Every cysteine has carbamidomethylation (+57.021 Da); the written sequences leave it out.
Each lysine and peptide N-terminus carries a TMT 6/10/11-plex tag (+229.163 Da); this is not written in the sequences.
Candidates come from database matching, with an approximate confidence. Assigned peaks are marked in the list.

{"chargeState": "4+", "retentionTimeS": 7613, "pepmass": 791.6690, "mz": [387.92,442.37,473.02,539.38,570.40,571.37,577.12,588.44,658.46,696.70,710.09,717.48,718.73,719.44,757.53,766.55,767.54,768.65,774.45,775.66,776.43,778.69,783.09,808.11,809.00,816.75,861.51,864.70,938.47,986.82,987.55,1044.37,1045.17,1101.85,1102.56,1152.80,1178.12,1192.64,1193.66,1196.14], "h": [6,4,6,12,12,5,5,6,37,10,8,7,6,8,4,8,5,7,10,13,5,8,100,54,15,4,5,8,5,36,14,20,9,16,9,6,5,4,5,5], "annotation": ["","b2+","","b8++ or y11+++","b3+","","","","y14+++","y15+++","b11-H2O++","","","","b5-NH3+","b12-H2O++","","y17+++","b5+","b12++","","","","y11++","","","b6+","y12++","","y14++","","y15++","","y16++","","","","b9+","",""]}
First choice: IVQFGSTDDPFLPWKEQQEVADR
Est. probability: 99%
Formula: C138[13C]8H221N33[15N]2O43
Mass error: +2.4 ppm
Backbone bonds with an ion: 9 of 22
From protein: Serine hydrolase RBBP9 (RBBP9, O75884)
Residues: 130-152
Neutral mass: 3162.647 Da
Cleavage: one end was not made by the enzyme
Residues whose order the peaks leave open: I1-V2, F4-G5, P10-F11, P13-R23

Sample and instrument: The sample under study is from Homo sapiens. Experimental condition: fraction: 17. Proteolysis was carried out with trypsin. Note that the data were acquired on Orbitrap Fusion Lumos with CID fragmentation. Fragments were measured at unit resolution, so match them within 0.5 m/z.